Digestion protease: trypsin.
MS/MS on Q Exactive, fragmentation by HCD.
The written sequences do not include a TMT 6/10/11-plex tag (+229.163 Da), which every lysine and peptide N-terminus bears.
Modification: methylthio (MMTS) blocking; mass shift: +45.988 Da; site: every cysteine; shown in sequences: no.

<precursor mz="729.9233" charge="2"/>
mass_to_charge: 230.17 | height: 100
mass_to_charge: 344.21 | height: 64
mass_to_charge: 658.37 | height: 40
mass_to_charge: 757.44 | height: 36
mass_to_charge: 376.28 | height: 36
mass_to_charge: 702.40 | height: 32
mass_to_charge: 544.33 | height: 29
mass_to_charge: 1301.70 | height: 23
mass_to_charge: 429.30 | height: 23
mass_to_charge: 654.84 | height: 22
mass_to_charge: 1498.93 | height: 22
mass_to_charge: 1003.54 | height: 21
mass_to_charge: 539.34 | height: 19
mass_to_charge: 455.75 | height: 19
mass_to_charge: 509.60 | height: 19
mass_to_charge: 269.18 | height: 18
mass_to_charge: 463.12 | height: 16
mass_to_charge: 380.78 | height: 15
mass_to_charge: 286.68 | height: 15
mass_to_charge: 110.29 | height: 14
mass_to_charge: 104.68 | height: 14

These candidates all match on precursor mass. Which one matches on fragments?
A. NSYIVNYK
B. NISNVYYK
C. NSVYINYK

B.

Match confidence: firm, 99%
Marked peaks: whole tag at 230.17, b1 at 344.21, y1 at 376.28, a2 at 429.30, y2 at 539.34, b3 at 544.33, b4 at 658.37, y3 at 702.40, b5 at 757.44